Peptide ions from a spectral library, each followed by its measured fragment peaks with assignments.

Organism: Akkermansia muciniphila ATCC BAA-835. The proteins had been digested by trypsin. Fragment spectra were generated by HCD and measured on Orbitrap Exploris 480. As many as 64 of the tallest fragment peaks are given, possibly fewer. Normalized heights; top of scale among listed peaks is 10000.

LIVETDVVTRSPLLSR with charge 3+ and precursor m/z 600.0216
101.072;166
102.056;261 <immonium E>
104.053;277
110.071;371
120.081;293
129.102;974
130.067;137
136.076;408
143.119;134
147.114;122
159.092;533
173.130;187 <int VT-CO>
175.119;570 <y(1)>
183.151;161
185.130;130
185.167;150
188.112;145
199.181;2876 <a(2)>
200.142;140
201.122;246 <int VT>
227.175;1272 <b(2)>
229.117;236 <int VE>
240.137;122
244.168;184
460.253;129
511.825;268
513.353;420
514.814;143 <y(9)²⁺>
564.350;901 <y(10)²⁺>
568.372;199
571.332;168
591.317;121
591.825;123
593.979;272
594.321;163
594.667;132
595.352;183
621.862;350 <y(11)²⁺>
628.376;131
670.355;125
672.386;1860 <y(12)²⁺>
708.442;168
718.066;127
724.863;146
727.901;395 <y(13)-H2O²⁺>
729.896;250
734.393;134
736.907;2542 <y(13)²⁺>
738.508;296
741.451;325
756.409;241
763.427;155
768.929;123
777.434;363 <y(14)-H2O²⁺>
786.442;10000 <y(14)²⁺>
788.760;129
789.394;131
791.927;196
805.438;166
842.983;862 <y(15)²⁺>
872.506;216
912.527;217 <y(8)-NH3>
1011.584;140
1153.558;122
Conf.: 99%

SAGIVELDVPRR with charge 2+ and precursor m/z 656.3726
101.071;1348
110.071;3341
120.081;1134
129.102;6973
136.076;1363
141.102;1231
143.118;1505
147.113;1670
166.061;1260
167.093;2351
169.097;1848
175.119;5343 <y(1)>
183.150;1382
186.124;6897
195.088;3671
204.135;1881
211.119;1691
211.145;1219
214.118;1911
216.098;2235 <b(3)>
222.088;1747
239.114;9943
264.176;1355
301.186;3165 <a(4)>
315.167;1365
329.182;2855 <b(4)>
358.215;1237
406.197;1100
428.269;2162 <y(3)>
462.741;1071
492.285;1226 <y(8)²⁺>
527.342;10000 <y(4)>
539.752;2667
542.316;1373
543.318;3905
557.296;1114 <b(6)>
577.334;1516 <y(10)²⁺>
628.362;1881
633.854;1151
638.348;1807
639.333;1278
642.365;2061 <y(5)>
646.854;1858
647.363;2698 <precursor-H2O²⁺>
697.439;1628
704.410;2397
704.912;3150
755.448;1262 <y(6)>
759.427;1788
761.417;1197
762.425;1497
762.925;1672
785.404;2662 <b(8)>
786.423;1340
819.944;1125
820.435;1091
855.986;1666
864.496;9537
867.476;1743 <y(7)-NH3>
876.482;3115
884.493;2284 <y(7)>
890.433;1567
966.537;2094 <y(8)-NH3>
983.563;2551 <y(8)>
Conf.: 99%

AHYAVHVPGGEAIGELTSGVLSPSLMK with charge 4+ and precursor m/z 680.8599
102.055;1911 <immonium E>
110.071;2044 <immonium H>
120.081;1094
129.102;3514 <y(1)-H2O>
147.113;1070 <y(1)>
187.071;1702 <int GE>
197.128;863 <int VP>
209.103;2782 <b(2)>
215.139;931 <int LT>
278.154;881 <y(2)>
300.155;736 <int IGE>
340.170;3371 <b(6)²⁺>
341.186;818
372.166;1238 <b(3)>
389.705;1565 <b(7)²⁺>
412.182;1717 <int PGGEA>
443.204;786 <b(4)>
525.267;938 <int PGGEAI>
526.262;748
542.274;1955 <b(5)>
553.306;1411
559.773;2627 <b(11)²⁺>
568.292;770 <b(17)³⁺>
570.311;884
575.322;5920 <y(5)>
581.295;755
595.291;10000 <b(12)²⁺>
637.839;1291
638.333;773
651.833;3704 <b(13)²⁺>
662.355;7241 <y(6)>
687.892;3224
711.327;1630
712.339;978
730.873;1507
738.414;2945
744.867;9817 <b(15)²⁺>
750.409;847 <a(7)>
759.420;783
775.440;8699 <y(7)>
777.436;1108
778.401;6286 <b(7)>
780.427;1299
794.957;3626
801.409;1838 <b(16)²⁺>
843.426;1014
851.504;1560
874.506;1673 <y(8)>
895.466;1080
906.492;753
907.015;1079
907.474;877 <precursor³⁺>
914.963;1016
915.472;1767
924.453;1111
931.527;4583 <y(9)>
973.040;1598
973.525;1013
981.470;805
1018.561;4032 <y(10)>
1023.522;1217
1119.595;1973
1189.589;1561
1302.661;830 <b(13)>
Conf.: 99%